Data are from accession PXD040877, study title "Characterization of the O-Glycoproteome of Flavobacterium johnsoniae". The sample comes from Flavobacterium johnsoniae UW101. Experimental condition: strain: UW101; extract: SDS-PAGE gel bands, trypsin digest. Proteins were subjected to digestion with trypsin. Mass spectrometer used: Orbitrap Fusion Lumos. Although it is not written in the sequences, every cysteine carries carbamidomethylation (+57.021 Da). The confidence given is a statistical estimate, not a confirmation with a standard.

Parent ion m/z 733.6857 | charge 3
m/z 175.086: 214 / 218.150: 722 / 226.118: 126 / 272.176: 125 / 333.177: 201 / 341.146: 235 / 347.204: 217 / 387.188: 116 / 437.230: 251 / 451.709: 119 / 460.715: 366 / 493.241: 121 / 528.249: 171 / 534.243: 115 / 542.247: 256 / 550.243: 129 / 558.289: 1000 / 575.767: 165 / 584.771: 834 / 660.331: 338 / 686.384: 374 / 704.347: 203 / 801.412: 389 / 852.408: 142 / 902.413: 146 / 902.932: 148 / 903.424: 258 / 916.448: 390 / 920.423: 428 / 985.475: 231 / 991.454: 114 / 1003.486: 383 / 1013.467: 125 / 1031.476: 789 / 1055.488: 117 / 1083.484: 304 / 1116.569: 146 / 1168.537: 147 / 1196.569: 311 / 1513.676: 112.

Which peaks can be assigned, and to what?
218.150	y2+
333.177	y3+
558.289	y5+
686.384	y6+
801.412	y7+
1003.486	y8+
1116.569	y9+
852.408	y14++
902.932	y15++
704.347	b7+
920.423	b9+
460.715	b9++
1083.484	b10+
542.247	b10++
1196.569	b11+
1513.676	b13+
991.454	b17++
985.475	y8-H2O+
493.241	y8-H2O++
387.188	b8-H2O++
902.413	b9-H2O+
451.709	b9-H2O++
1055.488	a10+
226.118	int(PQ)
341.146	int(PQD)

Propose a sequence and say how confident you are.
AVSHTHASEYLW(+15.99)DKPQDAK, 90%

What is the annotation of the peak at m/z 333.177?
mz=333.177; ion=y3+; description=the last 3 residues (DAK), charge 1+

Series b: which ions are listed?
b7, b9, b10, b11, b13 and b17.

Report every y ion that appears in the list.
y2, y3, y5, y6, y7, y8, y9, y14 and y15.

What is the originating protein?
Peptidase family M4, thermolysin (Fjoh_0886, A5FLJ5), residues 140 to 158.